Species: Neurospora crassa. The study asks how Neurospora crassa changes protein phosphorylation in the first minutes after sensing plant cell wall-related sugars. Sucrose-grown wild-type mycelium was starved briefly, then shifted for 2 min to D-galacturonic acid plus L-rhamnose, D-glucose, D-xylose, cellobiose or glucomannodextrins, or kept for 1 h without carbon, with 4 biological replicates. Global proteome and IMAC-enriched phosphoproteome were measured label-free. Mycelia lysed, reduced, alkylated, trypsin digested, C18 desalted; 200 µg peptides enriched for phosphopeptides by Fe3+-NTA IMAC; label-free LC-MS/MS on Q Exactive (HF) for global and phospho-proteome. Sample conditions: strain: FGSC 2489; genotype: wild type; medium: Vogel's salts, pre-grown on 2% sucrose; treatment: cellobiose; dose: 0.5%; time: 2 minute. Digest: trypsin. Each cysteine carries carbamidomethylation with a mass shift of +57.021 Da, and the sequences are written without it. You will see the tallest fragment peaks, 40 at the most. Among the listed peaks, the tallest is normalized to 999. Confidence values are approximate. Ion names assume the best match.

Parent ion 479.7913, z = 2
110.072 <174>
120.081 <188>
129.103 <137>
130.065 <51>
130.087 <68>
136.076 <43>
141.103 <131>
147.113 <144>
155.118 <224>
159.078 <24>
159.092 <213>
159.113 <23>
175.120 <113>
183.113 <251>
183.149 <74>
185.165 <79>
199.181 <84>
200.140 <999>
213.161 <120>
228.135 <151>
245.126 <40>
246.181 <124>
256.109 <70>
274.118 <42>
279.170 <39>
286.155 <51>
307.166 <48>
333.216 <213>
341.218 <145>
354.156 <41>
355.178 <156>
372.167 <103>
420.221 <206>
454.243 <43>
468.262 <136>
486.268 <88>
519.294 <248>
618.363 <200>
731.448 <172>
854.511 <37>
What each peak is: 129.103: y1-H2O, 130.087: y1-NH3, 147.113: y1, 159.092: imm(W), 185.165: internal IV-CO, 200.140: a2, 213.161: internal IV, 228.135: b2, 246.181: y2, 256.109: internal WS-H2O, 274.118: internal WS, 286.155: internal VW, 333.216: y3, 341.218: b3, 519.294: y4, 618.363: y5, 731.448: y6
Putative IDs:
1. NIIVWSVK (99%)
Formula: C46H75N11O11
Calculated monoisotopic mass: 957.5648 Da
Precursor mass error: +3.4 ppm
Neutral mass: 957.568 Da